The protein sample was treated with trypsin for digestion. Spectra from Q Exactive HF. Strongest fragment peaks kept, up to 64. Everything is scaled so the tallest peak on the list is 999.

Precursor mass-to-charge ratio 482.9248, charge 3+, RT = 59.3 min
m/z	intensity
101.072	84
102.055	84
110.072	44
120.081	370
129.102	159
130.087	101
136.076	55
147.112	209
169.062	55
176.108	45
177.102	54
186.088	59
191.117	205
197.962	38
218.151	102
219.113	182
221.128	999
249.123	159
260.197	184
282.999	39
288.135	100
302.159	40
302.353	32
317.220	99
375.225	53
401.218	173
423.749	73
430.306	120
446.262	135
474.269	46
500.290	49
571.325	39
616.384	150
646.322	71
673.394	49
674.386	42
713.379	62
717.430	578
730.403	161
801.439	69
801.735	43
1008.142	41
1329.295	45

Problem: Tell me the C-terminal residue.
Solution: Residue: lysine (K).

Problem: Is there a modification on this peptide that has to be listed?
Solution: None.

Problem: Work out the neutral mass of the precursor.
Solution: Result 1445.753 Da; calc: (m/z − 1.00728) × 3.

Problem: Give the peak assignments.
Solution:
147.112	y1+ +K
260.197	y2+ +L
375.225	y3+ +D
446.262	y4+ +A
673.394	y6+ +NL
730.403	y7+ +G
801.439	y8+ +A
219.113	b2+ +AF
646.322	b6+
129.102	y1-H2O+
130.087	y1-NH3+
713.379	y7-NH3+
191.117	a2+
101.072	imm(Q)
102.055	imm(E)
120.081	imm(F)

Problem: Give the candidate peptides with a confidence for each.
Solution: AFLGQEAGNLADLK
P(correct): 0.99
Probably co-isolated: TFTWLVAK, charge 2, m/z 483.28; its peaks: y2+ 218.151, b2+ 249.123, y3+ 317.220, y4+ 430.306, y5+ 616.384, y6+ 717.430